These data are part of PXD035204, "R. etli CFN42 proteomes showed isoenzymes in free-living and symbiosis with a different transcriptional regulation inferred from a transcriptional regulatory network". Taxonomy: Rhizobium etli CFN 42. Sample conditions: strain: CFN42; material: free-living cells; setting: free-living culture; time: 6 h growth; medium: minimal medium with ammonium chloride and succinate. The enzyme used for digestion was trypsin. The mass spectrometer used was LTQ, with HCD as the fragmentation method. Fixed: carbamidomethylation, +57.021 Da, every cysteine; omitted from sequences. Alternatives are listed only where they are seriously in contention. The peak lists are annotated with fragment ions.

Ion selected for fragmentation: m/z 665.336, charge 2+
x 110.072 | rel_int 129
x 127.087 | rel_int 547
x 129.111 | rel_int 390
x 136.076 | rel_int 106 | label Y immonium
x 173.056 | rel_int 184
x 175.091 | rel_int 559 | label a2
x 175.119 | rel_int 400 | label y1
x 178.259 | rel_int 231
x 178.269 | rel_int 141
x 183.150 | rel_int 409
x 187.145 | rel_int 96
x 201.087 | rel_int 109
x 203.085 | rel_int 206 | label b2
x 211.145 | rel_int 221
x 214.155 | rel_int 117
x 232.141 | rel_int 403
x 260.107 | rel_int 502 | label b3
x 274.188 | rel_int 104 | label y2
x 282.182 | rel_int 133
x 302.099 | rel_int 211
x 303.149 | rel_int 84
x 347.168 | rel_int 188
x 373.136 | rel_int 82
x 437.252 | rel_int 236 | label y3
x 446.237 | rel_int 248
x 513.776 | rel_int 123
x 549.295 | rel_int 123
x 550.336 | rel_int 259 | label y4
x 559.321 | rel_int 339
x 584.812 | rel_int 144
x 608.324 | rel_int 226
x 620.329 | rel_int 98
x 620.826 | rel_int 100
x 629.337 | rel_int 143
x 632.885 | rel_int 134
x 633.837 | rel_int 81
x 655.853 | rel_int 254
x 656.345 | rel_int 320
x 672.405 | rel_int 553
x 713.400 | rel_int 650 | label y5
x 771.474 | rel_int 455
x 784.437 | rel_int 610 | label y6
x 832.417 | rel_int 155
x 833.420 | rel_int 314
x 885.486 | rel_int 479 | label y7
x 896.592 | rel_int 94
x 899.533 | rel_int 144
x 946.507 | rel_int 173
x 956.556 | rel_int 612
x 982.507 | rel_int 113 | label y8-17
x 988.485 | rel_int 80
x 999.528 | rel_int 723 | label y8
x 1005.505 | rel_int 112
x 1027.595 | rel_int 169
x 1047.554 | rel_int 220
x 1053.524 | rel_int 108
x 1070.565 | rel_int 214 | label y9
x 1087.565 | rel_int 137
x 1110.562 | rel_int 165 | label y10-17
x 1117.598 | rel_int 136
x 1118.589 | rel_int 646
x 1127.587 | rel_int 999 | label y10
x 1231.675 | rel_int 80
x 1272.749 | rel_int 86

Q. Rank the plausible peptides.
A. AMGANTAYIYVR (confidence 99%)

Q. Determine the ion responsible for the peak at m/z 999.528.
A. The peak at m/z 999.528 is the ion y8, which here means the last 8 residues (NTAYIYVR), charge 1+.

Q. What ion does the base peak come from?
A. The ion y10 accounts for m/z 1127.587: the last 10 residues (GANTAYIYVR), charge 1+.

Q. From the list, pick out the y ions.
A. y1, y2, y3, y4, y5, y6, y7, y8, y9 and y10.